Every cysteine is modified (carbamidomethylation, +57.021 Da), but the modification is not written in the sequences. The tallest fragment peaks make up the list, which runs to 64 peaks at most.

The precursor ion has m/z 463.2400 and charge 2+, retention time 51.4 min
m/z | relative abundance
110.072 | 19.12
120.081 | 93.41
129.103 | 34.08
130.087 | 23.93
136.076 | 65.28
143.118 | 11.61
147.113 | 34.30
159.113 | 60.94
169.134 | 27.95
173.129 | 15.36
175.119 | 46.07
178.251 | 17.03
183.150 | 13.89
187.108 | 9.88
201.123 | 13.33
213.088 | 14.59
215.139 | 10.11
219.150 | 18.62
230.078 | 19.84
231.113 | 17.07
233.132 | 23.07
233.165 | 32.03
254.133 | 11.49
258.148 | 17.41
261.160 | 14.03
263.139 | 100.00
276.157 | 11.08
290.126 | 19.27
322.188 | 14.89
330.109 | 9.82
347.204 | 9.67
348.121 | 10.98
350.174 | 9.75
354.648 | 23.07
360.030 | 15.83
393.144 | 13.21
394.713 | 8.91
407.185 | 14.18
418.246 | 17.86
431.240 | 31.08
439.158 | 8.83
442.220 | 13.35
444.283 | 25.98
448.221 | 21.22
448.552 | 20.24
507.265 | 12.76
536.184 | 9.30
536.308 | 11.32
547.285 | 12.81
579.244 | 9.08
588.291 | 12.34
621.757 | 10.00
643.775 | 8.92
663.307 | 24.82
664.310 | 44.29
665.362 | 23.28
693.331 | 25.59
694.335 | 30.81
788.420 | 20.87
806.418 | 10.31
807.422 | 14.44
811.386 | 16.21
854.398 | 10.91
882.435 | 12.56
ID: M(+15.99)LEFLEK (very high)
Modifications: oxidation on M1 | Monoisotopic mass: 924.4627 Da | Mass error: +3.0 ppm | Bond coverage: 4 of 6 | Order taken from the database: M1-L2, F4-L5
Peaks accounted for:
m/z 120.081: Imm-F
m/z 129.103: y1-18
m/z 130.087: y1-17
m/z 147.113: y1
m/z 233.132: a2
m/z 258.148: y2-18
m/z 276.157: y2
m/z 431.240: prec-64^2
m/z 536.308: y4
m/z 665.362: y5

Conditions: The sample under study is from Moorella thermoacetica ATCC 39073. Sample conditions: strain: ATCC 39073. Protease for the digest: trypsin. Instrument used: Orbitrap Fusion Lumos. Fragmentation used: HCD.